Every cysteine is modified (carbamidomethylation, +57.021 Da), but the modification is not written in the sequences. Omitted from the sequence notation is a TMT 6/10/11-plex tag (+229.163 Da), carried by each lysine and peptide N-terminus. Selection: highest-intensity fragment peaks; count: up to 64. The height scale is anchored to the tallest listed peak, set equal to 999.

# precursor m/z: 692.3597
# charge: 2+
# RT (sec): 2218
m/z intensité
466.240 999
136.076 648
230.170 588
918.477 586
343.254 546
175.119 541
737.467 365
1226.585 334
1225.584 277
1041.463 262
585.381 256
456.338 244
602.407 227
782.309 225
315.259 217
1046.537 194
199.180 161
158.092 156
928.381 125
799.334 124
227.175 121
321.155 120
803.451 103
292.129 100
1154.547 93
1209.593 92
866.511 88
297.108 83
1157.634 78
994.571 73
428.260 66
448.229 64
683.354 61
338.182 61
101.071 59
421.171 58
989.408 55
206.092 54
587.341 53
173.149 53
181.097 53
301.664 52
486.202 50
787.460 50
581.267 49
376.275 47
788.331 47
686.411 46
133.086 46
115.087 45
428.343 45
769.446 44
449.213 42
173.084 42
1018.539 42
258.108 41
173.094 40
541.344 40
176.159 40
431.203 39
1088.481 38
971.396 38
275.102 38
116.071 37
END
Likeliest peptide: LIEW[Dioxidation]DQYR - 0.90
Modified residues: dioxidation on W4
Error: +1.1 ppm
Matched intensity: 68%
Bond coverage: 7 of 7
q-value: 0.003
Species: Oceanidesulfovibrio marinus
Peak assignments: 175.119 y1 | 338.182 y2 | 466.240 y3 | 581.267 y4 | 799.334 y5 | 928.381 y6 | 1041.463 y7 | 343.254 b1 | 456.338 b2 | 585.381 b3 | 803.451 b4 | 918.477 b5 | 1046.537 b6 | 1209.593 b7 | 158.092 y1-NH3 | 321.155 y2-NH3 | 448.229 y3-H2O | 449.213 y3-NH3 | 782.309 y5-NH3 | 315.259 a1 | 428.343 a2 | 1018.539 a6 | 683.354 parent-H2O++ | 292.129 int(QY) | 101.071 imm(Q) | 136.076 imm(Y) | 230.170 cleaved tag

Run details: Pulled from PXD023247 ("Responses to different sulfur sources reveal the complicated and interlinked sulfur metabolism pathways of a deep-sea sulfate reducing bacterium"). The sample was taken from Oceanidesulfovibrio marinus. Recorded for this sample: run type: fraction series; strain: CS1; material: cells. The digesting enzyme was trypsin. MS/MS on Q Exactive Plus, fragmentation by HCD.